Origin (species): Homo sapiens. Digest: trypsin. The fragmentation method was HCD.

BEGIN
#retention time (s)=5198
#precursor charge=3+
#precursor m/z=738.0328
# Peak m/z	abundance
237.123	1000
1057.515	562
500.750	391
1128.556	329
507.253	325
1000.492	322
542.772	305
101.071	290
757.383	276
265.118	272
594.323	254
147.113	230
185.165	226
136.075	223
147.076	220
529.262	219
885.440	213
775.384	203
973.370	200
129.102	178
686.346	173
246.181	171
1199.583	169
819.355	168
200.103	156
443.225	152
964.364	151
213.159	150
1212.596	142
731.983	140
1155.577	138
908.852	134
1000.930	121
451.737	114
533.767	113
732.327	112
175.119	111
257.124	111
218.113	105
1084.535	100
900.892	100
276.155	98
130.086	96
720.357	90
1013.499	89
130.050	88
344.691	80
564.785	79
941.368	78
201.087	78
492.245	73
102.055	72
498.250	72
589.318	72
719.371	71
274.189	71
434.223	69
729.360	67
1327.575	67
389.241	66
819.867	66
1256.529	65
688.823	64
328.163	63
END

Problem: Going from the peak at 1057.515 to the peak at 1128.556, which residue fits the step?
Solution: The spacing comes out at 71.041. That corresponds to alanine (A), residue mass 71.037.

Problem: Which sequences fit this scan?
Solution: EREGTLAQQAAGPQGEEALEK
Match confidence: very strong, 99%

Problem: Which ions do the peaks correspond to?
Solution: 147.11: y1 +K, 276.16: y2 +E, 389.24: y3 +L, 589.32: y5 +EA, 775.38: y7 +GE, 1000.49: y9 +PQ, 500.75: y9(2+), 1057.52: y10 +G, 529.26: y10(2+), 1128.56: y11 +A, 564.79: y11(2+), 1199.58: y12 +A, 686.35: b6, 757.38: b7 +A, 885.44: b8 +Q, 443.23: b8(2+), 1013.50: b9 +Q, 507.25: b9(2+), 1084.54: b10 +A, 542.77: b10(2+), 1155.58: b11 +A, 1212.60: b12 +G, 129.10: y1-18, 130.09: y1-17, 434.22: b8-18(2+), 498.25: b9-18(2+), 533.77: b10-18(2+), 102.06: a1, 200.10: int. AQ, 201.09: int. EA, 257.12: int. QQ, 328.16: int. AQQ, 101.07: imm Q

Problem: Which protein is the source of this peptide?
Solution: MAP7 domain-containing protein 2 (MAP7D2, Q96T17), residues 342 to 362.

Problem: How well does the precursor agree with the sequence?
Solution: -0.1 ppm, based on a calculated m/z of 738.0329.

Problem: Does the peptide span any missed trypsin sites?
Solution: It contains 1, located after R2.

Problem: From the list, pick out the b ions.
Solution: b6, b7, b8, b9, b10, b11 and b12.